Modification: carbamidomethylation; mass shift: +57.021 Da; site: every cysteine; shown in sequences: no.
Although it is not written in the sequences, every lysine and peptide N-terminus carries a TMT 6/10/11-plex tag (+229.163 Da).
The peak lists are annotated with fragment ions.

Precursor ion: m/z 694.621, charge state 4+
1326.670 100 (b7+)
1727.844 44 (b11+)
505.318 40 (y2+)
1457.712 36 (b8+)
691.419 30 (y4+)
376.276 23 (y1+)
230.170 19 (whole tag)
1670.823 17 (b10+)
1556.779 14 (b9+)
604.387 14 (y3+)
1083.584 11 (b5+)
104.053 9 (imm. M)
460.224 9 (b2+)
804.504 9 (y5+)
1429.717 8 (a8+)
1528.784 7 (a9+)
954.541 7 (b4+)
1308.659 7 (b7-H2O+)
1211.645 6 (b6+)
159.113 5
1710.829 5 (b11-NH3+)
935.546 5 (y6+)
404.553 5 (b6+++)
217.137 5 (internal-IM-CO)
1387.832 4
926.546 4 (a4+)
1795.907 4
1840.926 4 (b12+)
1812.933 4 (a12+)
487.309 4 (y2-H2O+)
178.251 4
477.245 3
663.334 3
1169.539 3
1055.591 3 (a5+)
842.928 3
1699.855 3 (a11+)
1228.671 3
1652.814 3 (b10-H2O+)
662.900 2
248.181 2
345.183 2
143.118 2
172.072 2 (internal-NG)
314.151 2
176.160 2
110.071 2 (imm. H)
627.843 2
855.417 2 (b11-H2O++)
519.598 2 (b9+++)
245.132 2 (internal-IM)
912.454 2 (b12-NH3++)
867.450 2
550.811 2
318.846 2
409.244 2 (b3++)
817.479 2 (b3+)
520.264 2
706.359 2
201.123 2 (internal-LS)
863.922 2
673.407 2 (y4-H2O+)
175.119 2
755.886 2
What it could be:
1. DDKHEQDMVNGIMLSVEK | very high, 99%
Modifications: only the fixed ones
Chemical formula: C110[13C]12H202N27[15N]3O38S2
Calculated monoisotopic mass: 2774.4551 Da
Explained intensity: 88%
Backbone bonds with an ion: 16 of 17
Protein match: Apolipoprotein B-100 (APOB, P04114)
Organism: Homo sapiens
Precursor neutral mass: 2774.455 Da

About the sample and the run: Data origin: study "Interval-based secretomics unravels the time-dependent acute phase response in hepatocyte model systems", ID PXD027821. Taxonomy: Homo sapiens. Sample conditions: material: secretome (cell culture supernatant). Digestion enzyme: trypsin. Acquired on Q Exactive.